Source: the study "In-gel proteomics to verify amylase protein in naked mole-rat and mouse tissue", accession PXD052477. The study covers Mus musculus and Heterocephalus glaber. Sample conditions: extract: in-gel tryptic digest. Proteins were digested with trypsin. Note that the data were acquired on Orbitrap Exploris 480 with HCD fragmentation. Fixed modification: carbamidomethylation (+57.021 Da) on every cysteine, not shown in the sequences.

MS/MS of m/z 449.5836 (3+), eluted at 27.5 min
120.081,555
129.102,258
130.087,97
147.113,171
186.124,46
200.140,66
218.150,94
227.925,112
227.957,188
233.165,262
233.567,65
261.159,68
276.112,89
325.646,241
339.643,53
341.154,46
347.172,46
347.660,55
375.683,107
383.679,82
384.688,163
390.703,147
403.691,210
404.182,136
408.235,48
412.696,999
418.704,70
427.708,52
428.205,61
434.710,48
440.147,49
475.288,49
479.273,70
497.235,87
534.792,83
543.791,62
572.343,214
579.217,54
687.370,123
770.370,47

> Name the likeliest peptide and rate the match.
FLEAAKDPSAVAK
Match probability: 99%

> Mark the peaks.
120.081 [immonium F] | 233.165 [a2] | 129.102 [y1-H2O] | 572.343 [y6] | 147.113 [y1] | 687.370 [y7] | 130.087 [y1-NH3] | 218.150 [y2] | 534.792 [y11-H2O++] | 479.273 [y10++] | 261.159 [b2] | 200.140 [y2-H2O] | 543.791 [y11++] | 475.288 [y5] | 408.235 [y8++]

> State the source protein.
Glucose-6-phosphate isomerase (Gpi, P06745, Mus musculus), residues 229 to 241 (other genes whose proteins hold it: 1).

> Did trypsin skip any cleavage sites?
1: after K6.

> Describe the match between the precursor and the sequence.
theoretical_mz=449.5820; error=+3.6 ppm.

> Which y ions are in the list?
y1, y2, y5, y6, y7, y8, y10 and y11.